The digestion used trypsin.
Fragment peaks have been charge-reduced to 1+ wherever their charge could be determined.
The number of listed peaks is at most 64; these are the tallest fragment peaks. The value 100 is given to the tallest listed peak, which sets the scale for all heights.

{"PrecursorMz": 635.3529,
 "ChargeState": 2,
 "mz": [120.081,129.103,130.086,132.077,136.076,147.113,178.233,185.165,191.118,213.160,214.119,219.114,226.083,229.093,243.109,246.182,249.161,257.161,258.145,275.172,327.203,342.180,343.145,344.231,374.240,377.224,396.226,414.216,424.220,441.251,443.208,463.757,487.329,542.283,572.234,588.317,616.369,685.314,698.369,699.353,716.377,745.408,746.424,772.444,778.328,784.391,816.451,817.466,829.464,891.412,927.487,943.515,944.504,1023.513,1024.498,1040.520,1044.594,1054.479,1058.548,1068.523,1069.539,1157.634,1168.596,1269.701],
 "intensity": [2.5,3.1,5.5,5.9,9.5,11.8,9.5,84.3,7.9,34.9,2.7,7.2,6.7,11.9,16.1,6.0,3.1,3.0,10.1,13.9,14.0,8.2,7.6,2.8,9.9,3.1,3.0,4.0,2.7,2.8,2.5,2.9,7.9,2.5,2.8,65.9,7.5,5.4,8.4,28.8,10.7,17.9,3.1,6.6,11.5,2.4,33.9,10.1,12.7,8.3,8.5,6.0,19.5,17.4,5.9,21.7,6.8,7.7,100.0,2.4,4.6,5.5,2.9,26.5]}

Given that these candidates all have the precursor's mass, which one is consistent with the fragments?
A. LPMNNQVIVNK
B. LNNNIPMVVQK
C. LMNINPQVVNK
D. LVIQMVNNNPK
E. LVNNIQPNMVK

Choice E, LVNNIQPNMVK. Matched b and y ion counts: 2 for A, 4 for B, 1 for C, 2 for D and 10 for E.

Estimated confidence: high
Fragment matches:
147.113,y1
246.182,y2
377.224,y3
588.317,y5
716.377,y6
829.464,y7
943.515,y8
213.160,b2
327.203,b3
441.251,b4
129.103,y1-H2O
130.086,y1-NH3
699.353,y6-NH3
1040.520,y9-NH3
424.220,b4-NH3
185.165,a2
1269.701,p
342.180,internal NNI
343.145,internal PNM